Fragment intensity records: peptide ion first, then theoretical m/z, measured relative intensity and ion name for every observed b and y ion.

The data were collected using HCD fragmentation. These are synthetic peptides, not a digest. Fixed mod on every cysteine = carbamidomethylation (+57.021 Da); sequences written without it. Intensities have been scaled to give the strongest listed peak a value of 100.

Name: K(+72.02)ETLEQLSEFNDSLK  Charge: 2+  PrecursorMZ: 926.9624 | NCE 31
147.113 [24] [y1], 260.197 [8] [y2]
330.166 [62] [b2], 347.229 [18] [y3]
431.214 [100] [b3], 462.256 [8] [y4]
544.298 [17] [b4], 576.299 [22] [y5]
639.317 [2] [b10^2], 655.317 [16] [y11^2]
673.340 [13] [b5], 711.859 [1] [y12^2]
723.367 [31] [y6], 801.399 [7] [b6]
852.410 [18] [y7], 853.910 [1] [b14^2]
914.483 [5] [b7], 939.442 [68] [y8]
1001.515 [4] [b8], 1052.526 [35] [y9]
1130.558 [1] [b9], 1180.584 [23] [y10]
1309.627 [30] [y11], 1422.711 [7] [y12]
1523.759 [19] [y13], 1652.801 [1] [y14]

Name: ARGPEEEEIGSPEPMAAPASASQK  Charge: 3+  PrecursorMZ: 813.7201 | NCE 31
147.113 [73] [y1], 228.146 [3] [b2]
362.203 [27] [y3], 520.273 [40] [y5]
529.769 [57] [y11^2], 626.794 [19] [b12^2]
642.816 [15] [y13^2], 686.332 [41] [y14^2]
688.362 [100] [y7], 691.315 [13] [b13^2]
759.400 [42] [y8], 769.348 [34] [b7]
830.437 [35] [y9], 898.390 [62] [b8]
961.477 [2] [y10], 1011.474 [17] [b9]
1058.530 [87] [y11], 1068.496 [41] [b10]
1106.507 [4] [y22^2], 1155.528 [50] [b11]
1252.580 [3] [b12], 1284.625 [11] [y13]
1381.623 [13] [b13]

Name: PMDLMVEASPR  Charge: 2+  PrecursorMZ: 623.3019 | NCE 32
175.119 [21] [y1], 229.101 [24] [b2]
272.172 [15] [y2], 344.127 [100] [b3]
359.204 [10] [y3], 430.241 [24] [y4]
457.212 [21] [b4], 509.255 [3] [y9^2]
559.283 [33] [y5], 658.352 [45] [y6]
687.320 [5] [b6], 789.392 [30] [y7]
816.363 [2] [b7], 902.476 [17] [y8]
1017.503 [23] [y9], 1148.544 [5] [y10]

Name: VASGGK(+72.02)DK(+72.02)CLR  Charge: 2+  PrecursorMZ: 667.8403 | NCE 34
171.113 [100] [b2], 175.119 [100] [y1]
258.145 [35] [b3], 288.203 [32] [y2]
315.166 [25] [b4], 510.761 [38] [y7^2]
539.271 [25] [y8^2], 687.331 [9] [b7]
763.377 [7] [y5], 1020.514 [66] [y7]
1077.536 [95] [y8]

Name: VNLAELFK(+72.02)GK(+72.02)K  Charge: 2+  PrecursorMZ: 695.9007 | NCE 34
147.113 [27] [y1], 214.119 [100] [b2]
327.203 [34] [b3], 347.229 [14] [y2]
376.221 [2] [y5^2], 398.240 [4] [b4]
404.250 [44] [y3], 527.282 [3] [b5]
604.366 [33] [y4], 646.366 [2] [y10^2]
751.435 [43] [y5], 864.519 [39] [y6]
993.562 [51] [y7], 1064.599 [60] [y8]
1177.683 [27] [y9], 1291.726 [11] [y10]